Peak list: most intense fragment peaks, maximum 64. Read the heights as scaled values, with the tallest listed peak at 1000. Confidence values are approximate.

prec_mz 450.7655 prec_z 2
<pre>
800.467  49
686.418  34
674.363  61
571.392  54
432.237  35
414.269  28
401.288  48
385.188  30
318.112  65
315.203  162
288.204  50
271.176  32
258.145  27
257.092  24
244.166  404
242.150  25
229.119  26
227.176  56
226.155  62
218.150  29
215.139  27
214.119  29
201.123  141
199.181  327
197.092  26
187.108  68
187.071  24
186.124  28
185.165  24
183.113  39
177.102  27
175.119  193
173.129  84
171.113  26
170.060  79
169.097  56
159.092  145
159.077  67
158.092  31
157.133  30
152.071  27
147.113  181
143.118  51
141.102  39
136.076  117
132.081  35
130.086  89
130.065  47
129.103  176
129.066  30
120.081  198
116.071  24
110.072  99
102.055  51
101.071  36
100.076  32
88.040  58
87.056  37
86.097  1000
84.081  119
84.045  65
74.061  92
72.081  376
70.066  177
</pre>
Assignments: 147.113 -> y1; 244.166 -> y2; 414.269 -> y4; 227.176 -> b2; 129.103 -> y1-H2O; 130.086 -> y1-NH3; 226.155 -> y2-H2O; 199.181 -> a2; 318.112 -> EMG internal; 70.066 -> immonium P; 84.045 -> immonium E-H2O; 84.081 -> immonium K-NH3; 86.097 -> immonium L/I; 102.055 -> immonium E
Best candidate: LIEMGIPK, 0.95
Modifications: none; Chemical formula: C41H73N9O11S; Precursor mass error: +1.6 ppm; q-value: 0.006; Order not shown by the fragments: E3-M4, G5-I6

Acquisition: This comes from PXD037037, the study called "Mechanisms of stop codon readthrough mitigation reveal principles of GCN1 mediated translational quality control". The study covers Caenorhabditis elegans and Homo sapiens. The proteins underwent trypsin digestion. Mass spectrometer: Q Exactive HF. Fragmentation method: HCD.